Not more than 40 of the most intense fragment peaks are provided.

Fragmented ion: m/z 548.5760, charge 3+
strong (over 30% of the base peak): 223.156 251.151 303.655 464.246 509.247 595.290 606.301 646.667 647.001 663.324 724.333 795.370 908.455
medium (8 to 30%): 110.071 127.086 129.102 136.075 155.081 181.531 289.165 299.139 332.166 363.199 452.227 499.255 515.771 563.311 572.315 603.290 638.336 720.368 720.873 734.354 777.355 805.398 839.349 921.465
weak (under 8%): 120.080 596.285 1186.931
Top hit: YYEGYYAAGPGYGGR
Match confidence: 99%
Could also be: none close
PTMs: none
Precursor error: +0.6 ppm
Intensity explained: 27%
Source protein: Lipoma-preferred partner (LPP, Q93052)
Position in protein: 296-310
Taxon: Homo sapiens
Fragment annotation: 289.17 y3, 452.23 y4, 509.25 y5, 606.30 y6, 303.66 y6^2, 663.32 y7, 332.17 y7^2, 734.35 y8, 805.40 y9, 299.14 a2, 136.08 immonium Y

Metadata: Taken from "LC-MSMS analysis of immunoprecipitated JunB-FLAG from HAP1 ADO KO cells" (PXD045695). Origin (species): Homo sapiens. The study asks whether N-terminal cysteine proteins are acetylated by NatA or oxidised by the oxygen-sensing enzyme ADO. Here, FLAG-tagged JunB was immunoprecipitated from ADO knockout HAP1 cells treated with control siRNA or siRNA against NAA10 or NAA20, with two biological replicates each. The JunB N-terminal acetylation status was then determined by LC-MS/MS. Recorded for this sample: strain: HAP1; material: cells; genotype: ADO knockout, transfected with JUNB-FLAG plasmid; health: chronic myelogenous leukemia derived cell line; treatment: non-targeting control siRNA; dose: 25 nM siRNA; medium: IMDM; extract: JUNB-FLAG immunoprecipitation (Flag-Trap), Arg-C digest. Precursors were fragmented using HCD; instrument: Orbitrap Eclipse.